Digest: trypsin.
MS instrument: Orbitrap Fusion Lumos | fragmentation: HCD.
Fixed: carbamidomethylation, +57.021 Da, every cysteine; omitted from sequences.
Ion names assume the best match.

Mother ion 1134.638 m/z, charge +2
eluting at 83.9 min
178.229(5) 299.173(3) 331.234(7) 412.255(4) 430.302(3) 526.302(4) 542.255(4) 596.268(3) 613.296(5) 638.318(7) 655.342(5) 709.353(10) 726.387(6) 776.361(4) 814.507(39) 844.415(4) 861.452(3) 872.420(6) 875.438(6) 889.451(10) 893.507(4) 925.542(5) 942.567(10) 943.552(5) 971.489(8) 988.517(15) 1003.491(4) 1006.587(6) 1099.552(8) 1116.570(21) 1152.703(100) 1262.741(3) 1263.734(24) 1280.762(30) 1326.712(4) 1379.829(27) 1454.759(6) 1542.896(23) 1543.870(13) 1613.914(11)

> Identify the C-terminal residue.
K = lysine.

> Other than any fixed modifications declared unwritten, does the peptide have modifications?
No, there is none to report.

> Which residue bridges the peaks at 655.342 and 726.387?
The distance between the peaks is 71.045, which fits the residue mass of alanine (A), 71.037.

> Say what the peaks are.
331.234: y(3) +ALK
430.302: y(4) +V
814.507: y(8)
942.567: y(9) +Q
1152.703: y(11) +PI
1280.762: y(12) +Q
1379.829: y(13) +V
1542.896: y(14) +Y
1613.914: y(15) +A
412.255: b(4)
526.302: b(5) +N
655.342: b(6) +E
726.387: b(7) +A
889.451: b(8) +Y
988.517: b(9) +V
1116.570: b(10) +Q
1326.712: b(12) +PI
1454.759: b(13) +Q
925.542: y(9)-NH3
1262.741: y(12)-H2O
1263.734: y(12)-NH3
638.318: b(6)-NH3
709.353: b(7)-NH3
872.420: b(8)-NH3
971.489: b(9)-NH3
1099.552: b(10)-NH3
861.452: a(8)
299.173: int. GLQ

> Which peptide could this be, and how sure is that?
IGLQNEAYVQPIQPSSLVALK
Confidence: secure
Other contenders: -

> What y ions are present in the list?
y3, y4, y8, y9, y11, y12, y13, y14 and y15.

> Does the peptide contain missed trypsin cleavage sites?
Missed cleavages: none.

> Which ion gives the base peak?
Peak at m/z 1152.703, assigned y(11): the last 11 residues (PIQPSSLVALK), charge 1+.

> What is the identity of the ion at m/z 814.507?
The identity of the m/z 814.507 peak is y(8): the last 8 residues (PSSLVALK), charge 1+.